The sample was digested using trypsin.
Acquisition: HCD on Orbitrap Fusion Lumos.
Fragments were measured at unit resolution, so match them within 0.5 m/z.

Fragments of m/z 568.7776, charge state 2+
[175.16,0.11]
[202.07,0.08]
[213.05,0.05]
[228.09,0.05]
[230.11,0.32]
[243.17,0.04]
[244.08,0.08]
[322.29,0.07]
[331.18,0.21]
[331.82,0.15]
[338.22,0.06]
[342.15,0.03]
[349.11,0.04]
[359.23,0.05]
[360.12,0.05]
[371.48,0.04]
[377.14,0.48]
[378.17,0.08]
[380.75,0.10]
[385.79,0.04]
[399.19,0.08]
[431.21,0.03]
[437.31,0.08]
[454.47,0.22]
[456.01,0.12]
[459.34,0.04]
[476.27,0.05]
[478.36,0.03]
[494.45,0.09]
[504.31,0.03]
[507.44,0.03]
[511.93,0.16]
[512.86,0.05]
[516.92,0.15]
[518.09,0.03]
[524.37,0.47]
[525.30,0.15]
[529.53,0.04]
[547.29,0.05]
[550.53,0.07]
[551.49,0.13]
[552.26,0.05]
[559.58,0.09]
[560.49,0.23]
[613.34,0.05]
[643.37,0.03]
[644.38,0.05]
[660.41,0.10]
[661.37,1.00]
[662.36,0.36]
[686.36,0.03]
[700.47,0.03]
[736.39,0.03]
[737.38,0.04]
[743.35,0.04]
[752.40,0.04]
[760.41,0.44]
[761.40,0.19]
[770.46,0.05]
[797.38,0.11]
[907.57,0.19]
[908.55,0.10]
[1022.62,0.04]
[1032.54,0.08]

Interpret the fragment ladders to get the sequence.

The 2+ precursor ion, m/z 568.7776, has neutral mass 1135.541 Da.

The y ions, taken from the C-terminus, build up from water plus a proton (19.018):
y1 175.16: +156.14 = R
y2 338.22: +163.06 = Y
y3 437.31: +99.09 = V
y4 524.37: +87.06 = S
y5 661.37: +137.00 = H
y6 760.41: +99.04 = V
y7 907.57: +147.16 = F
y8 1022.62: +115.05 = D
How far from the last y ion to MH+? 113.93 = N

b ladder as read from the N-terminus, with a proton (1.007) as the base:
b2 230.11: +229.10 = a gap that may be D + N, or K/Q + T (this step gives no order)
b3 377.14: +147.03 = F
b4 476.27: +99.13 = V
b5 613.34: +137.07 = H
b6 700.47: +87.13 = S
Last b ion to MH+ minus water: 418.07 = an unassigned stretch

The match is NDFVHSVYR (calculated mass 1135.541 Da).

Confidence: 99%
Fragment annotation:
175.16: y1
202.07: a2
213.05: b2-NH3
230.11: b2
331.18: y5(2+)
338.22: y2
349.11: a3
359.23: b3-H2O
377.14: b3
378.17: b3 13C
380.75: y6(2+)
437.31: y3
454.47: y7(2+)
476.27: b4
511.93: y8(2+)
524.37: y4
525.30: y4 13C
559.58: precursor-H2O(2+)
613.34: b5
643.37: y5-H2O
644.38: y5-NH3
661.37: y5
662.36: y5 13C
700.47: b6
743.35: y6-NH3
760.41: y6
761.40: y6 13C
907.57: y7
908.55: y7 13C
1022.62: y8